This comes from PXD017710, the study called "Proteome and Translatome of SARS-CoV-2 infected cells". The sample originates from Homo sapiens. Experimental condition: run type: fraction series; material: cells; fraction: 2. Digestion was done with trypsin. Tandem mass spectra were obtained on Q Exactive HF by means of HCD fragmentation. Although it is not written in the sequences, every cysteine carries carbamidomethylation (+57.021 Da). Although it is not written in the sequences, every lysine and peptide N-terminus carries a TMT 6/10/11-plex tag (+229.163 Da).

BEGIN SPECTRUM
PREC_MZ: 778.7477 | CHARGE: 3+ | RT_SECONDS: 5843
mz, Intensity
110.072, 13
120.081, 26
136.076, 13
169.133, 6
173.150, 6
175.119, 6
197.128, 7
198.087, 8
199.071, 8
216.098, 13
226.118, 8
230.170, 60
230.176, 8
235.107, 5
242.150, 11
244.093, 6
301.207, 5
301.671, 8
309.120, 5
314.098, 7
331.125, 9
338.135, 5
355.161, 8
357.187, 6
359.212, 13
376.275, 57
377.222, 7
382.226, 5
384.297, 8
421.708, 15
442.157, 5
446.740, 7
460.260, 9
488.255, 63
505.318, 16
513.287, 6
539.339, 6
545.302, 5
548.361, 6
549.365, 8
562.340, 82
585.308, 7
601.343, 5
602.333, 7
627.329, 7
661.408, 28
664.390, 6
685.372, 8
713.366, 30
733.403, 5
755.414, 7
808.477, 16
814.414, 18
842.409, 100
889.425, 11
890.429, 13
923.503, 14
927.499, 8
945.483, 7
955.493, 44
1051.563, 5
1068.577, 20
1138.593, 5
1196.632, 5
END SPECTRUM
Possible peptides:
1. EEPQELLQSQDFVGEK (99%)
Elemental formula: C97[13C]8H166N22[15N]2O35
Monoisotopic mass: 2333.2157 Da
Explained intensity: 73%
Backbone bonds with an ion: 15 of 15
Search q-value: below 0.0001
Protein match: Arginyl-tRNA--protein transferase 1 (ATE1, O95260)
Protein positions: 161-176
Precursor neutral mass: 2333.221 Da
Order not fixed by the main ion series: none
Annotation: imm. F = 120.081 | internal-QS-H2O = 198.087 | internal-QS = 216.098 | internal-PQ = 226.118 | cleaved tag = 230.170 | internal-LQ = 242.150 | internal-QD = 244.093 | internal-SQD = 331.125 | internal-EPQ = 355.161 | b1 = 359.212 | y1 = 376.275 | a2 = 460.260 | b2 = 488.255 | y2 = 505.318 | y3 = 562.340 | b3 = 585.308 | y4 = 661.408 | a4 = 685.372 | b4 = 713.366 | y5 = 808.477 | a5 = 814.414 | b5 = 842.409 | y6 = 923.503 | a6 = 927.499 | b6 = 955.493 | y7 = 1051.563 | b7 = 1068.577 | y8 = 1138.593 | b8 = 1196.632